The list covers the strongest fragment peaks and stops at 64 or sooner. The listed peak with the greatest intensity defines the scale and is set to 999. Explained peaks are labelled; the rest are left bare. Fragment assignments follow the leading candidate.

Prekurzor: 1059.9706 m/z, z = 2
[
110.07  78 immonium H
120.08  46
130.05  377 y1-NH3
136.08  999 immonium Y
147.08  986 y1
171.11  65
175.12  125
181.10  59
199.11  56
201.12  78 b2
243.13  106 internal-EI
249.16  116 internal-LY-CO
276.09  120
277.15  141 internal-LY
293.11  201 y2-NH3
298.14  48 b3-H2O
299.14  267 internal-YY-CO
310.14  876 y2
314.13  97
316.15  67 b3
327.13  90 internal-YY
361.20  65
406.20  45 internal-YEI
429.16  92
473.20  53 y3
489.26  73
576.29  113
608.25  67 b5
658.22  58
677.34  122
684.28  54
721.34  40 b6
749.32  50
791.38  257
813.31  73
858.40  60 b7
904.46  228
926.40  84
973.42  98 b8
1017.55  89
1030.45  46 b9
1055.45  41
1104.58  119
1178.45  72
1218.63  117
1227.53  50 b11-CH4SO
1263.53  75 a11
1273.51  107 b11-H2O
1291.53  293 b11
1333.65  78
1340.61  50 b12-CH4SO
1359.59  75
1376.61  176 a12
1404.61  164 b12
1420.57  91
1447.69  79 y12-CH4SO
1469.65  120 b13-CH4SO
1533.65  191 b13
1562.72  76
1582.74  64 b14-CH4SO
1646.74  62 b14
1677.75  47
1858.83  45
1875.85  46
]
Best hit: LSDYEIHDGM[+15.9949]NLELYYQ
Confidence: 0.99
Other contenders: nothing close
Molecular formula: C94H135N21O33S | Explained intensity: 70% | Bond coverage: 13 of 16 | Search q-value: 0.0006 | Protein's organism: Spodoptera frugiperda | Precursor neutral mass: 2117.927 Da

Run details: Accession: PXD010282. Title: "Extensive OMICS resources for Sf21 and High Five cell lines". Species in the dataset: Spodoptera frugiperda and Trichoplusia ni. Sample details: strain: Sf21; material: cells; extract: tryptic peptides, high pH reversed-phase prefractionated; method: MaxQuant Andromeda peak list, HCD FTMS. The enzyme used for digestion was trypsin. Note that fragments of known charge are reported as if singly charged.